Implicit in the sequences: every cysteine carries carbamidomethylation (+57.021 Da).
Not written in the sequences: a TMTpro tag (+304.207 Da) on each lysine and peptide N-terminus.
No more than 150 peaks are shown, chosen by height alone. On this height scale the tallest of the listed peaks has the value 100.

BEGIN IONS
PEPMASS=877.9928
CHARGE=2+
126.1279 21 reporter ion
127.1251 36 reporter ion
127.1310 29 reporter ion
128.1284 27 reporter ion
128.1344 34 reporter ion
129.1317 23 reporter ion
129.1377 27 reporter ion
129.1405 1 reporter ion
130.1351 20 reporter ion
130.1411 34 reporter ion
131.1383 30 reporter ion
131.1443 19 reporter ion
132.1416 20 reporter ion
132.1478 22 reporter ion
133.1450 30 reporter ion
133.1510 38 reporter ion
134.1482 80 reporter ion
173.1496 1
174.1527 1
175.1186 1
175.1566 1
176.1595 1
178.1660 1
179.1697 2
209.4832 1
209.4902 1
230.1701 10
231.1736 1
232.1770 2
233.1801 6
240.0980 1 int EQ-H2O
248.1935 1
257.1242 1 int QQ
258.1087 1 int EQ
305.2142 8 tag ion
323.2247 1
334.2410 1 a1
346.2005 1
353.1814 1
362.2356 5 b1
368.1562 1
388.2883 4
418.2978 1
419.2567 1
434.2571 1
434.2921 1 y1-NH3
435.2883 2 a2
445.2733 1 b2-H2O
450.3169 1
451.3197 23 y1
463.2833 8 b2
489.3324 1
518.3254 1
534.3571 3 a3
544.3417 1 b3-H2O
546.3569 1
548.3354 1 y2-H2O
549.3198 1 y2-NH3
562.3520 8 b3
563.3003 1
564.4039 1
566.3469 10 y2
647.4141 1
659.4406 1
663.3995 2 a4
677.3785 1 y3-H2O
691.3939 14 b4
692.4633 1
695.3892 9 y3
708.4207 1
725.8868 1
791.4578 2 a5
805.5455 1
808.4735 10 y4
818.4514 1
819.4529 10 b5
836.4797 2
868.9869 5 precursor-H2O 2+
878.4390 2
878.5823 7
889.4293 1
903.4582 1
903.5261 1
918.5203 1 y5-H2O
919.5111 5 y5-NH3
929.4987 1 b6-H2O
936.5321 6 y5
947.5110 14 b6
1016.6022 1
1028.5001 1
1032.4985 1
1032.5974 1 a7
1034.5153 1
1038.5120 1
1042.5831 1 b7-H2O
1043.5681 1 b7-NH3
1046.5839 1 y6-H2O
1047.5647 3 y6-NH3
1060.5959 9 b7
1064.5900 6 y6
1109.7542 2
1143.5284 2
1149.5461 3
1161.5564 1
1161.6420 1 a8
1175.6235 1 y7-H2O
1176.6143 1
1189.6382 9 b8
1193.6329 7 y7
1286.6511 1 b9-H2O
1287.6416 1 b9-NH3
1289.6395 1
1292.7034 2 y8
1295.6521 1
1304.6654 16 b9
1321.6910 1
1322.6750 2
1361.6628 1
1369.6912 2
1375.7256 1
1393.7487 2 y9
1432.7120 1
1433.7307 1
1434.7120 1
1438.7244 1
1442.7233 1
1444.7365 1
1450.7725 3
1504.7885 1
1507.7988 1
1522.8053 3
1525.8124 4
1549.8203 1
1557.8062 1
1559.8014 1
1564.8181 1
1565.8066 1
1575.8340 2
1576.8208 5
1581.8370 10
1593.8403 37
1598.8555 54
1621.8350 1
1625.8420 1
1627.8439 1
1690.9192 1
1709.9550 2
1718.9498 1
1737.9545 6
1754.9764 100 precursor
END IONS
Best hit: GTVEQQLEDK
Assignment confidence: confident
Modifications: only the fixed ones
Precursor mass error: +0.2 ppm
Intensity explained: 79%
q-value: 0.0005
Protein: Filamin-A isoform X1 (FLNA, A0A9F2N943)
Protein positions: 435-444
Precursor neutral mass: 1753.971 Da
Residues whose order the peaks leave open: none

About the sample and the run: Taxonomy: Python bivittatus. Experimental condition: material: heart ventricle tissue; mixed: pooled feeding timepoints (TMT multiplex). Digestion protease: trypsin. The data come from Q Exactive HF-X. Fragment peaks have been charge-reduced to 1+ wherever their charge could be determined.